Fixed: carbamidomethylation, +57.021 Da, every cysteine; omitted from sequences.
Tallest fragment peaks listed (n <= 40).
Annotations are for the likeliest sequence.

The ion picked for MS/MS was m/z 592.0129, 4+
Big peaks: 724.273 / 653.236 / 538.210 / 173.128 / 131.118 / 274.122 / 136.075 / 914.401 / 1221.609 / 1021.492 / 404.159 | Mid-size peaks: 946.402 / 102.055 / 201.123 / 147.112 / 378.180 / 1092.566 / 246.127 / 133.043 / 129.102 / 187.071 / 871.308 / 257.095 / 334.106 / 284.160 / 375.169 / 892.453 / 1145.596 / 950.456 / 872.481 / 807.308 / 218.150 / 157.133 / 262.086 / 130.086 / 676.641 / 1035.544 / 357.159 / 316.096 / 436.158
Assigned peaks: 147.112: y1; 218.150: y2; 378.180: y3; 538.210: y4; 653.236: y5; 724.273: y6; 871.308: y7; 436.158: y7²⁺; 946.402: y16²⁺; 274.122: b2; 375.169: b3; 1145.596: b10; 129.102: y1-H2O; 130.086: y1-NH3; 201.123: y2-NH3; 807.308: y7-CH4SO; 404.159: y7-CH4SO²⁺; 914.401: y16-CH4SO²⁺; 357.159: b3-H2O; 246.127: a2; 187.071: int. GE; 262.086: int. CT; 316.096: int. GEM(+15.99)-H2O; 334.106: int. GEM(+15.99); 102.055: E immonium; 133.043: C(cam) immonium; 136.075: Y immonium
What it could be:
* LCTVATLRETYGEM(+15.99)ADCCAK, secure, 99%
PTMs: oxidation on M14
Molecular formula: C95H157N27O35S4
Calculated monoisotopic mass: 2364.0218 Da
Share of listed intensity explained: 72%
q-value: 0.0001
Protein's organism: Homo sapiens
Stretches of unproven order: L1-C2, A5-T10, Y11-E13

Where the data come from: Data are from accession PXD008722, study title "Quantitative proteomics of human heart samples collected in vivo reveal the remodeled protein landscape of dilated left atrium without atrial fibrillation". The material is from Homo sapiens. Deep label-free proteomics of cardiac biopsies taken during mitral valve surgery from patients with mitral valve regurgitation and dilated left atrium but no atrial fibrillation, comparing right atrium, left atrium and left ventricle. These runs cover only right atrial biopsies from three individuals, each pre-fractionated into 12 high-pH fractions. Experimental condition: material: right atrium biopsy; clinical group: mitral valve regurgitation; fraction: 10. Digestion enzyme: trypsin. Acquisition details: instrument Q Exactive, fragmentation HCD.